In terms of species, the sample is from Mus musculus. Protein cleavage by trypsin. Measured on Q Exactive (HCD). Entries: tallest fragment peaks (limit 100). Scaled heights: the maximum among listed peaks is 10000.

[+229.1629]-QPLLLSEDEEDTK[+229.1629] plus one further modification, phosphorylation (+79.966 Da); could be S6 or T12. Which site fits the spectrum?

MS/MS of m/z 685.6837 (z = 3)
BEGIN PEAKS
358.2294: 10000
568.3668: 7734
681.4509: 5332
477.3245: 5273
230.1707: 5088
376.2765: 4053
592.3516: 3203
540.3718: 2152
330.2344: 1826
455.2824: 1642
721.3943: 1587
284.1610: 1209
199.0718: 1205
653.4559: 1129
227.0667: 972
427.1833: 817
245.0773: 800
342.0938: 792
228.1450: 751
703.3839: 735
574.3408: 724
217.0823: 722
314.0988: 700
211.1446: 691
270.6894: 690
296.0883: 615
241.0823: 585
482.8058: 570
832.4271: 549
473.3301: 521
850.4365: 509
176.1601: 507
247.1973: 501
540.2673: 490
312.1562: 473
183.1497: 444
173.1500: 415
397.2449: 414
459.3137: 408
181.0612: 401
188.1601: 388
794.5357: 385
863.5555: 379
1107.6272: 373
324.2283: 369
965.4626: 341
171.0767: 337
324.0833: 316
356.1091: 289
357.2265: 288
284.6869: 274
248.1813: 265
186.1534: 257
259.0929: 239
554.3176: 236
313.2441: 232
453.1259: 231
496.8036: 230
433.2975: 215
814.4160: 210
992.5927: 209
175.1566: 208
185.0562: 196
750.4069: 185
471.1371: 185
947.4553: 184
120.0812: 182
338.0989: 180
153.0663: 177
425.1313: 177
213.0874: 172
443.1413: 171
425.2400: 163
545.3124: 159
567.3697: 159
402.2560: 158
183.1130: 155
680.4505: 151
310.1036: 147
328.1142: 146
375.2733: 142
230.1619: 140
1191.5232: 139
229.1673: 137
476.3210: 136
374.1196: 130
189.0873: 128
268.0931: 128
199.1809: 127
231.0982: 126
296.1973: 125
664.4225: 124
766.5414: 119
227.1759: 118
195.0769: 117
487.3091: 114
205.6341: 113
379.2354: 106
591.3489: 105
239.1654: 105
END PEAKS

The residue carrying it is S6: [+229.1629]-QPLLLS[+79.9663]EDEEDTK[+229.1629]. y_2+ at 477.3245, y_3+ at 592.3516 and y_4+ at 721.3943 can be explained by S6 but not by T12.

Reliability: confident
Peak labels: 358.2294 is b_1+, 568.3668 is b_3+, 681.4509 is b_4+, 477.3245 is y_2+, 230.1707 is tag ion, 376.2765 is y_1+, 592.3516 is y_3+, 540.3718 is a_3+, 330.2344 is a_1+, 455.2824 is b_2+, 721.3943 is y_4+, 199.0718 is internal DT-H2O, 653.4559 is a_4+, 227.0667 is internal ED-H2O, 245.0773 is internal ED, 703.3839 is y_4-H2O+, 574.3408 is y_3-H2O+, 217.0823 is internal DT, 211.1446 is internal PL, 241.0823 is internal EE-H2O, 832.4271 is y_5-H2O+, 850.4365 is y_5+, 183.1497 is internal PL-CO, 459.3137 is y_2-H2O+, 794.5357 is b_5+, 863.5555 is b_6-H3PO4+, 1107.6272 is b_8-H3PO4+, 324.2283 is internal PLL, 965.4626 is y_6+, 356.1091 is internal EDE-H2O, 259.0929 is internal EE, 992.5927 is b_7-H3PO4+, 947.4553 is y_6-H2O+, 230.1619 is y_2-H2O++, 374.1196 is internal EDE, 189.0873 is internal DT-CO, 199.1809 is internal LL-CO, 231.0982 is internal EE-CO, 664.4225 is b_4-NH3+, 766.5414 is a_5+, 227.1759 is internal LL, 239.1654 is y_2++